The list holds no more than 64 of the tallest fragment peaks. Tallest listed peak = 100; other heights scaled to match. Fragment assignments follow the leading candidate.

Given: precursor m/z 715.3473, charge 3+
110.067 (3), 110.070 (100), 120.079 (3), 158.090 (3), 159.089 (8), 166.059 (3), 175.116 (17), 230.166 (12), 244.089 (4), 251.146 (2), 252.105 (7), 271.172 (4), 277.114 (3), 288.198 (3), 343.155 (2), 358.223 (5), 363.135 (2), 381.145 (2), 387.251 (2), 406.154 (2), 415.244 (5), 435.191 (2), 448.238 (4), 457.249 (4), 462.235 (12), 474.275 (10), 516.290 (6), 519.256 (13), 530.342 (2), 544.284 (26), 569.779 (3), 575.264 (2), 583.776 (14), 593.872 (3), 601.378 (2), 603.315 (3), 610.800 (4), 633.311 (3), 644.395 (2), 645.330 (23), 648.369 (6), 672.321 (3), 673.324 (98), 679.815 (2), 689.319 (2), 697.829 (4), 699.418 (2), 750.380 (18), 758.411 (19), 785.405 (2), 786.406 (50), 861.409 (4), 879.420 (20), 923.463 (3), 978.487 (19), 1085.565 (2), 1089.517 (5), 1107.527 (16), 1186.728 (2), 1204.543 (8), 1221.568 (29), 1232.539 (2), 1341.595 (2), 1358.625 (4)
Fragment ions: 175.116 (y1) | 288.198 (y2) | 474.275 (y3) | 603.315 (y4) | 750.380 (y5) | 879.420 (y6) | 978.487 (y7) | 1107.527 (y8) | 1221.568 (y9) | 1358.625 (y10) | 679.815 (y10²⁺) | 358.223 (b1) | 415.244 (b2) | 544.284 (b3) | 673.324 (b4) | 786.406 (b5) | 923.463 (b6) | 462.235 (b6²⁺) | 519.256 (b7²⁺) | 583.776 (b8²⁺) | 633.311 (b9²⁺) | 697.829 (b10²⁺) | 158.090 (y1-NH3) | 271.172 (y2-NH3) | 457.249 (y3-NH3) | 861.409 (y6-H2O) | 1089.517 (y8-H2O) | 1204.543 (y9-NH3) | 1341.595 (y10-NH3) | 575.264 (b8-NH3²⁺) | 689.319 (b10-NH3²⁺) | 387.251 (a2) | 516.290 (a3) | 645.330 (a4) | 758.411 (a5) | 244.089 (internal-NE) | 251.146 (internal-IH) | 252.105 (internal-HN) | 277.114 (internal-EF) | 343.155 (internal-NEV) | 363.135 (internal-HNE-H2O) | 381.145 (internal-HNE) | 406.154 (internal-EFE) | 110.070 (immonium H) | 120.079 (immonium F) | 159.089 (immonium W) | 230.166 (tag ion)
Ranked matches:
#1 (+229.16)-QGEEIHNEVEFEWLR	0.99
Chemical formula: C93[13C]4H143N24[15N]O30 | Precursor mass error: -15.7 ppm | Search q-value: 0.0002 | Source protein: Alpha-ketoglutarate-dependent dioxygenase FTO (Fto, Q8BGW1) | Position in protein: 363-377 | Order not fixed by the main ion series: none

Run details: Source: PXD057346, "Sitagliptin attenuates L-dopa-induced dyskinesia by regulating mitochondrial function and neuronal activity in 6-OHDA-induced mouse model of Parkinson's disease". The specimen is from Mus musculus. The sample: run type: fraction series; material: striatum; mixed conditions: vehicle + L-dopa and sitagliptin + L-dopa; fraction: fraction 03. The digesting enzyme was trypsin. For these measurements the instrument was Orbitrap Exploris 240 and fragmentation was done by HCD.